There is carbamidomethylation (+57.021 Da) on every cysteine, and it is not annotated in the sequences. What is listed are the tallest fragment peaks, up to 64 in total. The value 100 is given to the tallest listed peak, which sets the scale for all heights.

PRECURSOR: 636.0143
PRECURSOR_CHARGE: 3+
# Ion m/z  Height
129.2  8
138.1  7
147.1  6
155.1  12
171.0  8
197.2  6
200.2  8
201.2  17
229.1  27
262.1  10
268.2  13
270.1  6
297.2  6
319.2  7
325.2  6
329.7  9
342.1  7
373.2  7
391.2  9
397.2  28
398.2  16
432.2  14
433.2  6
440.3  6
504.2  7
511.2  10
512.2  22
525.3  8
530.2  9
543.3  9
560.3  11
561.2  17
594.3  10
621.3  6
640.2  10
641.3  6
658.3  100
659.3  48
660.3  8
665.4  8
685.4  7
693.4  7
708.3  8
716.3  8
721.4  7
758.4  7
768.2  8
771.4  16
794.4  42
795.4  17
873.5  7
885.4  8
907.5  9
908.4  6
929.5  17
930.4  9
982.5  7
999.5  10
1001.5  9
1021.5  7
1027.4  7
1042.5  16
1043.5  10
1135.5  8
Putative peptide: TPAKPVAEINNLPGLEDK (prob. 99%)
Theoretical neutral mass: 1905.0207 Da; Matched intensity: 53%; Cleavages seen: 13 of 17; Species: Trichodesmium erythraeum; Neutral mass: 1905.021 Da; Stretches of unproven order: T1-A3, K4-V6
Interpreted peaks: 147.1 -> y1 | 262.1 -> y2 | 391.2 -> y3 | 504.2 -> y4 | 561.2 -> y5 | 658.3 -> y6 | 329.7 -> y6(2+) | 771.4 -> y7 | 885.4 -> y8 | 999.5 -> y9 | 621.3 -> y11(2+) | 270.1 -> b3 | 594.3 -> b6 | 665.4 -> b7 | 794.4 -> b8 | 907.5 -> b9 | 1021.5 -> b10 | 511.2 -> b10(2+) | 1135.5 -> b11 | 758.4 -> b15(2+) | 373.2 -> y3-H2O | 543.3 -> y5-H2O | 640.2 -> y6-H2O | 982.5 -> y9-NH3 | 171.0 -> a2 | 659.3 -> y6 iso1 | 795.4 -> b8 iso1 | 908.4 -> b9 iso1

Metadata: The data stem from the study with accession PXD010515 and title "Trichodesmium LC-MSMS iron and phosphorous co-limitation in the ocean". Taxonomy: Trichodesmium erythraeum IMS101. The sample: strain: IMS101. The proteins underwent trypsin digestion. Data acquired on Orbitrap Fusion. Fragment m/z values are accurate only to about 0.5.